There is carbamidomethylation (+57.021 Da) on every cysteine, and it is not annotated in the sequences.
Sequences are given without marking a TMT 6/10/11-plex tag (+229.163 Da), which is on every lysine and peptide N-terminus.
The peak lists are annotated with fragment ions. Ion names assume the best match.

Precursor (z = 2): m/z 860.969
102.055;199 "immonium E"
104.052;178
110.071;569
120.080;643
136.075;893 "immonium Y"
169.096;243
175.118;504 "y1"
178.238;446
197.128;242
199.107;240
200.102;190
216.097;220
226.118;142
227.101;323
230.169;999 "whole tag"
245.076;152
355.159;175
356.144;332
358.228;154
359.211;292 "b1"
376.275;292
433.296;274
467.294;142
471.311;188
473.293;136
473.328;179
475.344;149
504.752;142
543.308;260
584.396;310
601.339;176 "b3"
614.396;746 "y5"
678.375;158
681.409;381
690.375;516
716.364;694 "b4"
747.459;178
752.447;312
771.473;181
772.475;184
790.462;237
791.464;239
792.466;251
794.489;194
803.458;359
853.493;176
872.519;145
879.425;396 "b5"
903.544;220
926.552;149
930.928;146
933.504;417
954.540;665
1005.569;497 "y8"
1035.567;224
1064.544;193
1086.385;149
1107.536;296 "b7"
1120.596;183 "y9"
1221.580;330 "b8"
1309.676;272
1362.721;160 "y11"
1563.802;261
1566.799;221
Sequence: ELEDYIDNLLVR (confidence 0.99)
Mods: only the fixed ones
Calculated mass: 1719.9246 Da
Intensity explained: 33%
Cleavages seen: 7 of 11
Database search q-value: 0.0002
Measured neutral mass: 1719.923 Da

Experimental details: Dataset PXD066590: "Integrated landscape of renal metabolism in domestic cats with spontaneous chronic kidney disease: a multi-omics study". Organism: Felis catus. Protease for the digest: trypsin. MS/MS acquired on Orbitrap Fusion Lumos.